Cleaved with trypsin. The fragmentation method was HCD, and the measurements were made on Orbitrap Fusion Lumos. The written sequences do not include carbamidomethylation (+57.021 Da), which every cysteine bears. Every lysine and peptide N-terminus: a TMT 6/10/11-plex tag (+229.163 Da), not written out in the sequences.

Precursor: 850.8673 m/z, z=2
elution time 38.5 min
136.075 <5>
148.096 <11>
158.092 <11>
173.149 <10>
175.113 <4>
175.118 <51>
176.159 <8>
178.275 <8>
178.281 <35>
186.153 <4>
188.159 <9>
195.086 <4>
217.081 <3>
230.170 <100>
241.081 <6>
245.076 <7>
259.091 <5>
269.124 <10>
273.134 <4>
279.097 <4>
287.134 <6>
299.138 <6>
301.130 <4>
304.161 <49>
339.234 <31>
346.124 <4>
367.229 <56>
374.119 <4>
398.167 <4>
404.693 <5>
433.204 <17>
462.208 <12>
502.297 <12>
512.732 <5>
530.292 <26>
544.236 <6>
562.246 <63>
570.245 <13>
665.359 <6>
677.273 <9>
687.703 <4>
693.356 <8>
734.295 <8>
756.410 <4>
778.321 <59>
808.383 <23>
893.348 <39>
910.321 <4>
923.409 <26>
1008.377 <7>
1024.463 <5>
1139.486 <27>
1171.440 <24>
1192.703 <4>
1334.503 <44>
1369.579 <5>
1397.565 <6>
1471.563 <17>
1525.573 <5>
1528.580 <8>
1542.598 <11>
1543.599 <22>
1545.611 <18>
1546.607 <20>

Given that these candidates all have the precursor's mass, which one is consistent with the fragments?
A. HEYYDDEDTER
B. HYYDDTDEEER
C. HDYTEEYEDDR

B: HYYDDTDEEER.

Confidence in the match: 99%
Fragment assignments: 136.075 imm Y | 158.092 y_1-NH3 | 175.118 y_1 | 217.081 internal DT | 230.170 intact tag | 241.081 internal EE-H2O | 245.076 internal DE | 259.091 internal EE | 279.097 internal YD | 287.134 y_2-NH3 | 304.161 y_2 | 339.234 a_1 | 346.124 internal TDE | 367.229 b_1 | 374.119 internal DEE | 433.204 y_3 | 462.208 b_5^2+ | 502.297 a_2 | 512.732 b_6^2+ | 530.292 b_2 | 544.236 y_4-H2O | 562.246 y_4 | 570.245 b_7^2+ | 665.359 a_3 | 677.273 y_5 | 693.356 b_3 | 778.321 y_6 | 808.383 b_4 | 893.348 y_7 | 923.409 b_5 | 1008.377 y_8 | 1024.463 b_6 | 1139.486 b_7 | 1171.440 y_9 | 1334.503 y_10 | 1369.579 a_9 | 1397.565 b_9